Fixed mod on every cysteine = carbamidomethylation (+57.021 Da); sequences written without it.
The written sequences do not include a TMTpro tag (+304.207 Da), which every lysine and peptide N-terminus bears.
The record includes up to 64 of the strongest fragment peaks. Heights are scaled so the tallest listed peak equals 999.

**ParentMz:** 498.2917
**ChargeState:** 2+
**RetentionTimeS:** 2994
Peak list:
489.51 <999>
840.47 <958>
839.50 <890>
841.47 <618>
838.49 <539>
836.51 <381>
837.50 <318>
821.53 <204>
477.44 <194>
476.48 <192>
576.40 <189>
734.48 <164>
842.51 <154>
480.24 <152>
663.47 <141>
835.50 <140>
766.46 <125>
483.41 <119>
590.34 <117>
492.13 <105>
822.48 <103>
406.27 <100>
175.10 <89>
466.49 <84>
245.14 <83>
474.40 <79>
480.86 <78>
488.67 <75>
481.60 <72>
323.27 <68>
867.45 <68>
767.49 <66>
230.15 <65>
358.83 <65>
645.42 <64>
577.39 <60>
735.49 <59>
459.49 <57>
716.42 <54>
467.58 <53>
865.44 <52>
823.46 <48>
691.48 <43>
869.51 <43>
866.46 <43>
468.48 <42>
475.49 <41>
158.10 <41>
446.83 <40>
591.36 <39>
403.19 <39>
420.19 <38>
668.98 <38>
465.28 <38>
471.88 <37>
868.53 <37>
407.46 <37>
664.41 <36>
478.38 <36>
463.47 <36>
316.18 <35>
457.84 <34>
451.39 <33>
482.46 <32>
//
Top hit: TAVSASR
Assignment confidence: confident, 98%
PTMs: only the fixed ones | Molecular formula: C35[13C]7H75N11[15N]2O14 | Calculated monoisotopic mass: 994.5732 Da | Error: -4.4 ppm | Intensity explained: 32% | Source protein: Double-strand break repair protein MRE11 (MRE11, P49959) | Protein positions: 610-616 | Residues whose order the peaks leave open: none
Peak labels: y1-NH3 158.10; y1 175.10; y2-NH3 245.14; y3-NH3 316.18; y4-NH3 403.19; b1 406.27; b1 iso1 407.46; y4 420.19; b2 477.44; b2 iso1 478.38; parent-H2O(2+) 489.51; b3 576.40; b3 iso1 577.39; y6 590.34; y6 iso1 591.36; b4-H2O 645.42; b4 663.47; b4 iso1 664.41; b5-H2O 716.42; b5 734.48; b5 iso1 735.49; b6 821.53; b6 iso1 822.48

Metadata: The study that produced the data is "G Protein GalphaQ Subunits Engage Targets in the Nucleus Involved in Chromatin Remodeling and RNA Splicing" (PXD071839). Origin (species): Homo sapiens. Sample details: strain: HEK293A; material: cells; extract: streptavidin pulldown of biotinylated proteins; multiplexed conditions: Galphaq(Q209L)-TurboID, Galphaq(wild type)-TurboID, TurboID-CaaX control. Protease used: trypsin. Precursors were fragmented using CID; instrument: Orbitrap Fusion. Fragments were measured at unit resolution, so match them within 0.5 m/z.